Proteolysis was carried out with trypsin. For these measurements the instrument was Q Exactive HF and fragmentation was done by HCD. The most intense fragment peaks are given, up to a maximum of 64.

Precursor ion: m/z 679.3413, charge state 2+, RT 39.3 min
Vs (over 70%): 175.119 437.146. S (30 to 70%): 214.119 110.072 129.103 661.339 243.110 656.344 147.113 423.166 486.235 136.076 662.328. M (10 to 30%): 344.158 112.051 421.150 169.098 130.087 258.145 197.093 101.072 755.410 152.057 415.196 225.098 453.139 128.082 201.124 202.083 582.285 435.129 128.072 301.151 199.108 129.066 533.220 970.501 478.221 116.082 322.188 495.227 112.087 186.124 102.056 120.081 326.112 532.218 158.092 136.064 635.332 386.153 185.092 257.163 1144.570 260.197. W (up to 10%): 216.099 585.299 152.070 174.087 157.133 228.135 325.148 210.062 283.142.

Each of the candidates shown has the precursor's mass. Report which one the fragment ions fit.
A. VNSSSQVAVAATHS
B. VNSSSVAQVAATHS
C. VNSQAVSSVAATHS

VNSSSQVAVAATHS, listed as A. Matched b and y ions by option: 11 for A, 9 for B and 8 for C.

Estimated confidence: 0.99
What each peak is: 101.072 (immonium Q), 110.072 (immonium H), 186.124 (a2+), 197.093 (b2-NH3+), 214.119 (b2+), 225.098 (y2-H2O+), 243.110 (y2+), 283.142 (b3-H2O+), 301.151 (b3+), 344.158 (y3+), 415.196 (y4+), 486.235 (y5+), 585.299 (y6+), 656.344 (y7+), 755.410 (y8+), 970.501 (y10+), 1144.570 (y12+)